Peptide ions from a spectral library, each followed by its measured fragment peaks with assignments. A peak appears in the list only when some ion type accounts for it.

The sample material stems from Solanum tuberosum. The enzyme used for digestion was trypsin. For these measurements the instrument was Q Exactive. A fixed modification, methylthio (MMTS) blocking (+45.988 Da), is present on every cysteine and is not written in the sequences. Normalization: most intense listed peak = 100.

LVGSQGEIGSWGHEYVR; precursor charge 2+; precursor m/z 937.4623
110.073  30 imm. H;
136.077  25 imm. Y;
145.061  11 GS internal;
157.097  11 VG internal;
175.120  45 y1;
244.131  16 VGS internal;
437.252  27 y3;
566.294  21 y4;
703.351  16 y5;
760.373  45 y6;
831.388  14 y15++;
946.454  28 y7;
1033.486  24 y8;
1090.507  100 y9;
1203.591  44 y10;
1332.630  11 y11;
1389.656  38 y12
Confidence in the match: 99%

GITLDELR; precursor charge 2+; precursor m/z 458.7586
143.119  100 a2;
158.093  5 y1-NH3;
171.114  24 b2;
175.120  20 y1;
187.144  33 IT-CO internal;
197.129  3 IT-H2O internal;
215.140  7 IT internal;
245.078  5 DE internal;
254.150  8 b3-H2O;
271.174  7 y2-NH3;
272.156  5 b3;
288.201  27 y2;
330.166  3 TLD internal;
358.161  3 LDE internal;
417.246  21 y3;
515.248  3 y4-NH3;
532.273  45 y4;
645.356  22 y5;
728.389  3 y6-H2O;
746.404  57 y6
Confidence in the match: 99%